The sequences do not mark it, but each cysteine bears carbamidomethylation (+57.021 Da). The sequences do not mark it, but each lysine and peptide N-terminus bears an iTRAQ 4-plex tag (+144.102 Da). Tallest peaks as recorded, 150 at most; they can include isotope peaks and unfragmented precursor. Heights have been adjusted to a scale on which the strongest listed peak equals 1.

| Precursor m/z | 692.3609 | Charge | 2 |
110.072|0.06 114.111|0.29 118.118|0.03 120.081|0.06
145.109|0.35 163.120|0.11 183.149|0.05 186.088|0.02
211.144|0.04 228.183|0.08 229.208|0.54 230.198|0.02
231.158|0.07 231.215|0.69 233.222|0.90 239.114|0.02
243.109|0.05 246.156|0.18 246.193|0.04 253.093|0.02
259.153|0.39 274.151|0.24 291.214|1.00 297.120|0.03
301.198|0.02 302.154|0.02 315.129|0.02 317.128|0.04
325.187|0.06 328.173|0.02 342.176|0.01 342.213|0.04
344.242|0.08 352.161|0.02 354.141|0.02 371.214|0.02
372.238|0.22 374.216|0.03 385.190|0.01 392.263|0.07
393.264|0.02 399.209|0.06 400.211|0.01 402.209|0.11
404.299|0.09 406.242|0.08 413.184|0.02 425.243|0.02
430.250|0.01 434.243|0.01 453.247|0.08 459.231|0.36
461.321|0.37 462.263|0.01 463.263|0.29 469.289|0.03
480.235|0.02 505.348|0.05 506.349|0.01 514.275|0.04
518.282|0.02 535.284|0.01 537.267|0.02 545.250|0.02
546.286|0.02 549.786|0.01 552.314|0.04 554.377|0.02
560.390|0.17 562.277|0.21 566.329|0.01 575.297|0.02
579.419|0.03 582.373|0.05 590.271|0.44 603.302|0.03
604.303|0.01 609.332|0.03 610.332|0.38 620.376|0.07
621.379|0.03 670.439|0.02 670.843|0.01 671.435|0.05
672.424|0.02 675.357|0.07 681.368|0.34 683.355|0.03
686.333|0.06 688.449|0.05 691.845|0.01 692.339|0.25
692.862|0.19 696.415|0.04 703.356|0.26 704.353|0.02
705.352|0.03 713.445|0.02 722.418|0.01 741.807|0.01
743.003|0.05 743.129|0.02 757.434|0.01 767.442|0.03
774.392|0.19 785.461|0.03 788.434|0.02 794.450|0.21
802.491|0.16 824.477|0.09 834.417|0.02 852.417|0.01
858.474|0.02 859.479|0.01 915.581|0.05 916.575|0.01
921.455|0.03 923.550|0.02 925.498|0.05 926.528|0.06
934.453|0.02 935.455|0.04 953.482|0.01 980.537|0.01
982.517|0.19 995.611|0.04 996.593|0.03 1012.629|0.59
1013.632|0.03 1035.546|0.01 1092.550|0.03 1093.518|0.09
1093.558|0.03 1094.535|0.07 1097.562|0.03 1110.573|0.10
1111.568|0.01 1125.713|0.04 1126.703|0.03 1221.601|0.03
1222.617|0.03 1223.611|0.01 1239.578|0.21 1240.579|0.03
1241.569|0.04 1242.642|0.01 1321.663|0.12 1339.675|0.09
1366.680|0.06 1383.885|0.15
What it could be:
  EQGMLAFGDK	99%
Mods: only the fixed ones
Formula: C55[13C]6H98N14[15N]2O18S
Calculated monoisotopic mass: 1382.7108 Da
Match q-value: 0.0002
From protein: Type II secretion system protein H (fimT, A0AB74EDV3)
Location: 89-98
Assignments:
- 291.214: y1
- 590.271: b4
- 610.332: y4
- 459.231: b3
- 145.109: tag ion
- 681.368: y5
- 463.263: y3
- 114.111: tag reporter
- 703.356: b5
- 274.151: b1
- 794.450: y6
- 562.277: a4
- 982.517: y8
- 774.392: b6
- 246.156: a1
- 402.209: b2
- 1110.573: y9
- 1093.518: b9
- 406.242: y2
- 675.357: a5
- 120.081: imm(F)
- 686.333: b5-NH3
- 925.498: y7
- 317.128: internal QGM
- 683.355: precursor-H2O++
- 921.455: b7
- 374.216: a2
- 302.154: internal GML
- 704.353: b5 13C
- 1111.568: y9 13C
Probably mixed in: NLPINQVGIK, 2+, precursor 692.43. Ions: b2 372.238, y2 404.299, y3 461.321, b3 469.289, y4 560.390, b4 582.373, y5 688.449, b5 696.415, y6 802.491, b6 824.477, y8 1012.629, y9 1125.713

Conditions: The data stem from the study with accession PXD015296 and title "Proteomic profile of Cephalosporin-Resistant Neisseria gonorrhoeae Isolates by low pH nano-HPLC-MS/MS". The sample analysed here came from Neisseria gonorrhoeae. The study compares the whole-cell proteomes of three extended-spectrum cephalosporin-resistant Neisseria gonorrhoeae clinical isolates with the susceptible reference strain ATCC 49226 to explore resistance mechanisms. All four strains were labelled with iTRAQ 4plex, mixed, and fractionated by high-pH reversed-phase chromatography before low-pH nano-LC-MS/MS. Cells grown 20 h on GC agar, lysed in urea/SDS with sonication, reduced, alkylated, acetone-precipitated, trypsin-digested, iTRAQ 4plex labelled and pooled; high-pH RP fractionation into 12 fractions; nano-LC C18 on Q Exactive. Recorded for this sample: material: cells; medium: GC agar; time: 20 h growth; extract: whole-cell lysate, tryptic peptides; itraq channels: reference strain ATCC 49226 (114) and three cephalosporin-resistant clinical isolates (115, 116, 117). Digestion was done with trypsin. The instrument in this experiment was Q Exactive.